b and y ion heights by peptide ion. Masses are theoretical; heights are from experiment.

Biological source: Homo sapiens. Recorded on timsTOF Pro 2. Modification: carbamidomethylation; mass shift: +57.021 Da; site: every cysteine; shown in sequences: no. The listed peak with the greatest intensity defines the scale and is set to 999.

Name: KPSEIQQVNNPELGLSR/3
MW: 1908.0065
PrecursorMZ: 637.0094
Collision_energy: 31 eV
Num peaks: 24
342.190 501 b6(2+)
375.235 184 y3
386.222 324 y7(2+)
406.219 210 b7(2+)
432.257 537 y4
442.230 394 b4
512.775 389 b9(2+)
545.341 353 y5
555.314 586 b5
569.796 270 b10(2+)
618.323 192 b11(2+)
674.383 195 y6
682.844 275 b12(2+)
683.372 490 b6
767.897 361 b14(2+)
771.436 999 y7
811.431 423 b7
824.439 353 b15(2+)
885.479 324 y8
910.499 267 b8
999.522 467 y9
1024.542 195 b9
1098.590 117 y10
1138.585 340 b10

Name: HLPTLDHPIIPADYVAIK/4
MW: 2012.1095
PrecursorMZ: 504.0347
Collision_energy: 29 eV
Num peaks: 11
251.150 307 b2
407.714 581 b7(2+)
430.302 311 y4
438.745 437 y8(2+)
456.240 795 b8(2+)
512.782 613 b9(2+)
569.324 999 b10(2+)
677.362 353 b6
708.393 297 y6
779.430 581 y7
814.421 358 b7

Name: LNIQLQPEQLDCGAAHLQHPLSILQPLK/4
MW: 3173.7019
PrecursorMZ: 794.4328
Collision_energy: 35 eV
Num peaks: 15
341.218 657 b3
357.250 855 y3
469.277 907 b4
582.361 408 b5
598.392 493 y5
693.927 559 y12(2+)
710.420 730 b6
797.975 486 y14(2+)
798.508 592 y7
942.020 999 y17(2+)
1008.645 631 y9
1056.075 585 y19(2+)
1145.704 920 y10
1233.152 618 y22(2+)
1409.737 572 b25(2+)